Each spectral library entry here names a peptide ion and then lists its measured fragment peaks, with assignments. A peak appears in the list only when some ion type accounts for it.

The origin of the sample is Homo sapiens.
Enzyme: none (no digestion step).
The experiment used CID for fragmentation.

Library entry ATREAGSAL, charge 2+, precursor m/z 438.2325
Mz 744.364 | int 999 | ann b8 / Mz 726.355 | int 87 | ann b8-H2O
Mz 703.371 | int 69 | ann y7 / Mz 673.327 | int 433 | ann b7
Mz 655.316 | int 51 | ann b7-H2O / Mz 586.294 | int 98 | ann b6
Mz 547.271 | int 19 | ann y6 / Mz 529.272 | int 205 | ann b5
Mz 458.235 | int 72 | ann b4 / Mz 418.230 | int 42 | ann y5
Mz 372.685 | int 519 | ann b8^2 / Mz 363.680 | int 840 | ann b8-H2O^2
Mz 347.192 | int 58 | ann y4 / Mz 329.195 | int 19 | ann b3
Mz 329.178 | int 14 | ann y4-H2O / Mz 328.161 | int 52 | ann b7-H2O^2
Mz 290.171 | int 23 | ann y3 / Mz 203.139 | int 193 | ann y2
Mz 173.092 | int 12 | ann b2 / Mz 132.102 | int 87 | ann y1
How sure: near certain, 99%

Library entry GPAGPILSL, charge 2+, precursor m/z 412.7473
Mz 693.393 | int 661 | ann b8 / Mz 675.384 | int 133 | ann b8-H2O
Mz 652.401 | int 94 | ann y7-H2O / Mz 606.360 | int 999 | ann b7
Mz 599.375 | int 105 | ann y6 / Mz 581.364 | int 35 | ann y6-H2O
Mz 542.354 | int 221 | ann y5 / Mz 493.277 | int 622 | ann b6
Mz 380.190 | int 27 | ann b5 / Mz 332.217 | int 447 | ann y3
Mz 314.207 | int 38 | ann y3-H2O / Mz 283.140 | int 185 | ann b4
Mz 255.145 | int 21 | ann a4 / Mz 226.119 | int 74 | ann b3
Mz 219.134 | int 771 | ann y2 / Mz 201.123 | int 79 | ann y2-H2O
Mz 155.081 | int 19 | ann b2 / Mz 132.102 | int 92 | ann y1
How sure: near certain, 99%

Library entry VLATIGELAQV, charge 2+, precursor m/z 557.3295
Mz 996.573 | int 999 | ann b10 / Mz 868.512 | int 179 | ann b9
Mz 797.477 | int 250 | ann b8 / Mz 729.414 | int 160 | ann y7
Mz 684.394 | int 554 | ann b7 / Mz 616.329 | int 651 | ann y6
Mz 498.328 | int 580 | ann b5 / Mz 480.317 | int 195 | ann b5-H2O
Mz 430.269 | int 133 | ann y4 / Mz 413.238 | int 113 | ann y4-NH3
Mz 385.244 | int 217 | ann b4 / Mz 317.182 | int 182 | ann y3
Mz 228.134 | int 179 | ann y2-H2O
How sure: near certain, 99%

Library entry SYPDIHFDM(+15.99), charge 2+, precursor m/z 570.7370
Mz 975.420 | int 23 | ann b8 / Mz 890.370 | int 565 | ann y7
Mz 793.316 | int 13 | ann y6 / Mz 463.226 | int 16 | ann internal-PDIH
Mz 445.689 | int 999 | ann y7^2 / Mz 436.684 | int 18 | ann y7-H2O^2
Mz 428.148 | int 17 | ann y3 / Mz 251.102 | int 80 | ann b2
Mz 223.107 | int 162 | ann a2
How sure: near certain, 99%

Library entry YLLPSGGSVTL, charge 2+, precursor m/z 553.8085
Mz 874.465 | int 100 | ann b9 / Mz 812.457 | int 17 | ann y9-H2O
Mz 775.397 | int 21 | ann b8 / Mz 717.378 | int 999 | ann y8
Mz 699.364 | int 29 | ann y8-H2O / Mz 620.325 | int 31 | ann y7
Mz 574.323 | int 24 | ann b5 / Mz 533.291 | int 22 | ann y6
Mz 390.238 | int 509 | ann b3 / Mz 277.154 | int 216 | ann b2
Mz 249.159 | int 74 | ann a2 / Mz 233.149 | int 56 | ann y2
How sure: near certain, 99%